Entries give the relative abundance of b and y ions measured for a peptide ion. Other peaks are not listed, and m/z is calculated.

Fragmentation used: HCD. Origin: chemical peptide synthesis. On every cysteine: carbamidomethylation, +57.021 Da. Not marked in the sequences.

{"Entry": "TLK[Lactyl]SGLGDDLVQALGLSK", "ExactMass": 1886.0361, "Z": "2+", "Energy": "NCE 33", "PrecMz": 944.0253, "Mz": [147.113, 215.139, 234.145, 347.229, 404.250, 415.255, 502.287, 517.334, 559.309, 586.314, 588.372, 672.393, 716.430, 815.499, 836.959, 844.441, 928.583, 959.468, 1043.609, 1072.552, 1158.636, 1215.658, 1328.742, 1385.763, 1472.796, 1672.912], "rel": [158, 206, 283, 99, 580, 544, 59, 339, 80, 23, 464, 25, 412, 270, 40, 32, 142, 29, 197, 42, 173, 1000, 198, 531, 913, 135], "assignment": ["y1", "b2", "y2", "y3", "y4", "b3", "b4", "y5", "b5", "b11(2+)", "y6", "b6", "y7", "y8", "y16(2+)", "b8", "y9", "b9", "y10", "b10", "y11", "y12", "y13", "y14", "y15", "y16"]}

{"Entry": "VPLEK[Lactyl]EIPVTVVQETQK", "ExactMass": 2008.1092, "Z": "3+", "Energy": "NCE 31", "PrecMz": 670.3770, "Mz": [138.089, 147.113, 197.128, 275.171, 310.213, 317.164, 441.253, 505.262, 621.359, 633.320, 639.371, 732.389, 768.414, 831.457, 881.498, 932.505, 1031.573, 1077.619, 1128.626], "rel": [8, 185, 278, 59, 184, 8, 103, 1000, 22, 158, 18, 315, 256, 74, 205, 113, 13, 50, 20], "assignment": ["y2(2+)", "y1", "b2", "y2", "b3", "y5(2+)", "b7(2+)", "y4", "y11(2+)", "y5", "b5", "y6", "b6", "y7", "b7", "y8", "y9", "b9", "y10"]}

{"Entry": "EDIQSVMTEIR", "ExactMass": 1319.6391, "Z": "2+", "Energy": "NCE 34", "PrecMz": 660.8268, "Mz": [175.119, 245.077, 288.203, 358.161, 417.246, 518.293, 649.334, 748.402, 835.434, 963.493, 1076.577, 1191.604], "rel": [328, 516, 327, 72, 69, 223, 596, 360, 1000, 535, 143, 27], "assignment": ["y1", "b2", "y2", "b3", "y3", "y4", "y5", "y6", "y7", "y8", "y9", "y10"]}

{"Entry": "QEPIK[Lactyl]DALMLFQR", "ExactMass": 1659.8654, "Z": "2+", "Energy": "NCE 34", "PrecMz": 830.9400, "Mz": [175.119, 258.108, 303.178, 355.161, 450.246, 468.245, 563.330, 597.321, 694.370, 702.389, 807.455, 878.492, 993.519, 1193.635, 1306.719, 1403.771], "rel": [815, 311, 88, 99, 260, 77, 215, 161, 294, 235, 231, 470, 1000, 954, 101, 840], "assignment": ["y1", "b2", "y2", "b3", "y3", "b4", "y4", "y9(2+)", "y5", "y11(2+)", "y6", "y7", "y8", "y9", "y10", "y11"]}

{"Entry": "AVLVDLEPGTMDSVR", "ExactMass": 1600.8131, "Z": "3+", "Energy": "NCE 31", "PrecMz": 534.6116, "Mz": [171.113, 175.119, 274.187, 284.197, 304.147, 354.671, 361.219, 383.265, 431.708, 476.246, 498.292, 607.287, 611.376, 708.334, 716.361, 740.419, 765.356, 862.409, 894.493, 991.451, 995.541, 1104.535, 1219.562, 1318.631], "rel": [844, 233, 71, 461, 25, 10, 384, 66, 722, 473, 168, 402, 92, 219, 5, 61, 453, 1000, 8, 82, 10, 10, 67, 1], "assignment": ["b2", "y1", "y2", "b3", "y5(2+)", "y6(2+)", "y3", "b4", "y8(2+)", "y4", "b5", "y5", "b6", "y6", "y13(2+)", "b7", "y7", "y8", "b9", "y9", "b10", "y10", "y11", "y12"]}

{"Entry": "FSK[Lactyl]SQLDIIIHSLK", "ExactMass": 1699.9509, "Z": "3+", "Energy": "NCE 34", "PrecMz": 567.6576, "Mz": [147.113, 235.108, 242.648, 260.197, 347.229, 355.732, 412.274, 435.224, 484.288, 522.256, 597.372, 633.874, 650.314, 710.456, 733.932, 763.398, 777.448, 823.540, 878.425, 938.567, 1051.651, 1266.742], "rel": [269, 129, 44, 103, 443, 113, 70, 234, 1000, 148, 895, 94, 258, 900, 85, 76, 57, 355, 294, 573, 340, 218], "assignment": ["y1", "b2", "y4(2+)", "y2", "y3", "y6(2+)", "y7(2+)", "b3", "y4", "b4", "y5", "y11(2+)", "b5", "y6", "y12(2+)", "b6", "y13(2+)", "y7", "b7", "y8", "y9", "y11"]}

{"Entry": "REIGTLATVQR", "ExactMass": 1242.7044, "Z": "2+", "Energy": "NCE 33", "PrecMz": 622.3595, "Mz": [175.119, 286.151, 303.178, 335.698, 371.216, 399.235, 402.246, 421.740, 503.294, 557.304, 574.331, 670.388, 687.415, 741.425, 788.462, 842.473, 845.484, 941.541, 958.568, 1069.600, 1087.611], "rel": [1000, 546, 79, 43, 75, 58, 60, 56, 61, 128, 128, 197, 104, 327, 60, 381, 339, 440, 482, 570, 603], "assignment": ["y1", "b2", "y2", "b6(2+)", "b7(2+)", "b3", "y3", "b8(2+)", "y4", "b5", "y5", "b6", "y6", "b7", "y7", "b8", "y8", "b9", "y9", "b10", "y10"]}

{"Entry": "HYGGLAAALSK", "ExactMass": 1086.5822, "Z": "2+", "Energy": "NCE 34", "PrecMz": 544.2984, "Mz": [147.113, 234.145, 301.130, 335.669, 347.229, 371.188, 415.172, 418.266, 427.730, 489.303, 528.257, 560.340, 599.294, 670.331, 730.446, 741.368, 787.467, 854.452, 950.531], "rel": [517, 669, 963, 88, 276, 93, 78, 205, 37, 176, 104, 90, 273, 457, 122, 803, 1000, 188, 773], "assignment": ["y1", "y2", "b2", "b7(2+)", "y3", "b8(2+)", "b4", "y4", "b9(2+)", "y5", "b5", "y6", "b6", "b7", "y8", "b8", "y9", "b9", "y10"]}

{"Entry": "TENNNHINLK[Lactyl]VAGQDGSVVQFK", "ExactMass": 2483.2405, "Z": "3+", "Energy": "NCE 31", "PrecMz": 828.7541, "Mz": [147.113, 294.181, 345.140, 412.188, 422.240, 504.261, 521.308, 573.226, 620.377, 625.810, 707.409, 710.285, 764.430, 803.403, 879.457, 889.427, 932.943, 1007.516, 1064.537, 1135.574, 1169.575, 1234.643, 1434.759], "rel": [708, 951, 21, 43, 850, 149, 719, 45, 147, 82, 133, 62, 898, 176, 1000, 116, 145, 150, 967, 957, 54, 296, 48], "assignment": ["y1", "y2", "b3", "b7(2+)", "y3", "y9(2+)", "y4", "b5", "y5", "b10(2+)", "y6", "b6", "y7", "b14(2+)", "y8", "b16(2+)", "b17(2+)", "y9", "y10", "y11", "b21(2+)", "y12", "y13"]}

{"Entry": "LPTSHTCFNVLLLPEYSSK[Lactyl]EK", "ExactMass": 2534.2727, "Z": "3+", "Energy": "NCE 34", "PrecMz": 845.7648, "Mz": [147.113, 211.144, 276.155, 399.224, 476.271, 520.251, 563.304, 650.336, 813.399, 942.441, 1039.494, 1152.578, 1265.662], "rel": [116, 74, 27, 34, 130, 205, 111, 150, 313, 98, 1000, 156, 62], "assignment": ["y1", "b2", "y2", "b4", "y3", "y8(2+)", "y4", "y5", "y6", "y7", "y8", "y9", "y10"]}

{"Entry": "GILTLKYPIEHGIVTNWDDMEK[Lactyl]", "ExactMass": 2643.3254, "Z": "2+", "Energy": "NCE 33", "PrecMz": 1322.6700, "Mz": [171.113, 284.197, 385.245, 498.329, 626.424, 633.366, 789.487, 886.540, 1322.747], "rel": [319, 525, 1000, 357, 93, 110, 522, 81, 61], "assignment": ["b2", "b3", "b4", "b5", "b6", "b11(2+)", "b7", "b8", "b12"]}

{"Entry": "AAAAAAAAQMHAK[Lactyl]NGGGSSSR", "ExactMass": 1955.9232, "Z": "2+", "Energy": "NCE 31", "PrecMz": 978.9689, "Mz": [143.081, 175.119, 214.119, 262.151, 285.156, 349.183, 356.193, 427.230, 493.237, 498.267, 550.258, 569.304, 607.279, 630.791, 721.322, 730.339, 765.858, 801.376, 836.895, 907.932, 921.438, 965.462, 992.476, 1036.499, 1129.534, 1236.615, 1260.575, 1350.658, 1388.634, 1459.671, 1530.708], "rel": [218, 679, 281, 100, 531, 32, 743, 747, 44, 296, 219, 94, 247, 55, 125, 116, 287, 169, 92, 35, 360, 66, 1000, 87, 521, 126, 192, 17, 148, 285, 417], "assignment": ["b2", "y1", "b3", "y2", "b4", "y3", "b5", "b6", "y5", "b7", "y6", "b8", "y7", "y12(2+)", "y8", "y14(2+)", "y15(2+)", "y16(2+)", "y17(2+)", "y19(2+)", "y9", "b11", "y10", "b12", "y11", "b13", "y12", "b14", "y13", "y14", "y15"]}

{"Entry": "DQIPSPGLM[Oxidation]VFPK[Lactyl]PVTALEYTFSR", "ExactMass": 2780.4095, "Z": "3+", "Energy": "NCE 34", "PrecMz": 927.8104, "Mz": [175.119, 244.093, 262.151, 357.177, 409.219, 510.267, 673.330, 742.393, 790.920, 802.373, 808.420, 915.457, 955.455, 986.494, 987.506, 990.529, 1054.524, 1087.542, 1121.085, 1164.601, 1186.610, 1201.592, 1283.663, 1483.779, 1580.832, 1727.900, 1826.969], "rel": [83, 1000, 22, 123, 32, 39, 130, 22, 35, 130, 30, 138, 29, 143, 62, 15, 26, 245, 16, 18, 48, 44, 803, 38, 466, 76, 31], "assignment": ["y1", "b2", "y2", "b3", "y3", "y4", "y5", "y12(2+)", "y13(2+)", "y6", "b8", "y7", "b9", "y8", "y16(2+)", "b18(2+)", "b10", "y9", "y19(2+)", "y20(2+)", "y10", "b11", "y11", "y12", "y13", "y14", "y15"]}

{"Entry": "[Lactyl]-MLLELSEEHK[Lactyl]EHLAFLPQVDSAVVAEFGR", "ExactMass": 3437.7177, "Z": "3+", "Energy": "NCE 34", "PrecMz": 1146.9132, "Mz": [175.119, 204.069, 317.153, 430.237, 559.280, 810.882, 867.424, 902.943, 935.495, 1050.521, 1149.590, 1374.701, 1483.698], "rel": [202, 140, 604, 404, 281, 401, 203, 340, 313, 347, 217, 1000, 168], "assignment": ["y1", "b1", "b2", "b3", "b4", "b12(2+)", "b13(2+)", "b14(2+)", "y9", "y10", "y11", "y13", "b11"]}